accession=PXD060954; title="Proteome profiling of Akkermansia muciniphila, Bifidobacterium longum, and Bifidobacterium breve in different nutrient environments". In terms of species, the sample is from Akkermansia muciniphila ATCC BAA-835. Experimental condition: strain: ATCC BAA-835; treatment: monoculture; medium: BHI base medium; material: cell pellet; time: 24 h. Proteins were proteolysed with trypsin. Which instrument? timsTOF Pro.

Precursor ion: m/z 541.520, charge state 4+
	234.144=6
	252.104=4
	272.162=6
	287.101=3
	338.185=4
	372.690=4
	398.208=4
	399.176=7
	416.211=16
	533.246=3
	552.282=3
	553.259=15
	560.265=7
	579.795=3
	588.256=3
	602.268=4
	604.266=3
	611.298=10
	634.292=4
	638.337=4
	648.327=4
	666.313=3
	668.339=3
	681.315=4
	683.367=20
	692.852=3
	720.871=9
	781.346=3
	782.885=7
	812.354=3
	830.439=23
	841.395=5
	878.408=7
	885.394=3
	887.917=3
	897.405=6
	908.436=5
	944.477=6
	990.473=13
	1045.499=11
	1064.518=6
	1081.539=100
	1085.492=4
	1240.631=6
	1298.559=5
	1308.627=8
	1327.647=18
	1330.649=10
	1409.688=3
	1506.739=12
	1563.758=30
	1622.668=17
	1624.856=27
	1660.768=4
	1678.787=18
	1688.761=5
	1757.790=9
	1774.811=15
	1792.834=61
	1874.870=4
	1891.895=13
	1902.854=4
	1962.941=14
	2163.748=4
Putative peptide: TVAVNN(deam)GPNHLHGGIQGFDSK [favoured]; alternatively TVAVN(deam)NGPNHLHGGIQGFDSK [outside chance]; alternatively TVAVNNGPNHLHGGIQGFDSK picked at isotope +1 [outside chance]
Organism: Akkermansia muciniphila
Peak assignments (top candidate):
234.144 y2
272.162 b3
553.259 y5
560.265 y16³⁺
579.795 y11²⁺
648.327 y12²⁺
681.315 y6
887.917 y17-H2O²⁺
908.436 y9
1045.499 y10
1409.688 y13
1506.739 y14
1563.758 y15
1660.768 y16-H2O
1678.787 y16
1774.811 y17-H2O
1792.834 y17
1874.870 y18-NH3
1891.895 y18
1962.941 y19